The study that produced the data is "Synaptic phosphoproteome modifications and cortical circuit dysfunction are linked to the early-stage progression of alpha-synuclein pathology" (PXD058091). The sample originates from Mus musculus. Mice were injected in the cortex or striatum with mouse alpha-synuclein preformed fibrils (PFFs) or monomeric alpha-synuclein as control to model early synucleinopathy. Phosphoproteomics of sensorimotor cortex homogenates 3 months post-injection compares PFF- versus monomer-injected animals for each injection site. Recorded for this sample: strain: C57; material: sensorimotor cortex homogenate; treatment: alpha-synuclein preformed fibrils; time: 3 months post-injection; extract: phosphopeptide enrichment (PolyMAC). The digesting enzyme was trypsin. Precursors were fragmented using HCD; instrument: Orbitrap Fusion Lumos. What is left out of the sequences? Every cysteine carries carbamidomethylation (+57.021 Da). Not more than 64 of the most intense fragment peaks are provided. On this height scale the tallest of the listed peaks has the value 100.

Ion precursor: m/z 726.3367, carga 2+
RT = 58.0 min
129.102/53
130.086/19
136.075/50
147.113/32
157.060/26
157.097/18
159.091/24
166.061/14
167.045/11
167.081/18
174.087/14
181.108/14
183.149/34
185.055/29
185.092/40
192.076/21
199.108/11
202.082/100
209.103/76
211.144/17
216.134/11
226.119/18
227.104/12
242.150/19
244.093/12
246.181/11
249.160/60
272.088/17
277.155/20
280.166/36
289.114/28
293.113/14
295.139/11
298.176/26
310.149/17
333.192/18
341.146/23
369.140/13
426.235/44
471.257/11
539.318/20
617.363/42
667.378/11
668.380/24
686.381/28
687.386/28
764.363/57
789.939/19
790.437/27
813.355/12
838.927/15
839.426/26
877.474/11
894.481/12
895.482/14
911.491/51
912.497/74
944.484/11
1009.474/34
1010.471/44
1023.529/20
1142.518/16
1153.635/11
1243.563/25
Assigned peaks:
147.113 → y1
333.192 → y2
1142.518 → y9
1243.563 → y10
209.103 → b2
310.149 → b3
129.102 → y1-H2O
130.086 → y1-NH3
181.108 → a2
159.091 → imm(W)
Rank 1: AHTMTDDVTFWK
How sure: 90%
Close rivals: none in contention
Molecular formula: C65H94N16O20S
Monoisotopic mass: 1450.6551 Da
Error: +2.6 ppm
Intensity explained: 18%
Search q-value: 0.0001
Precursor neutral mass: 1450.659 Da
Residues the ladder does not order: A1-H2, M4-F10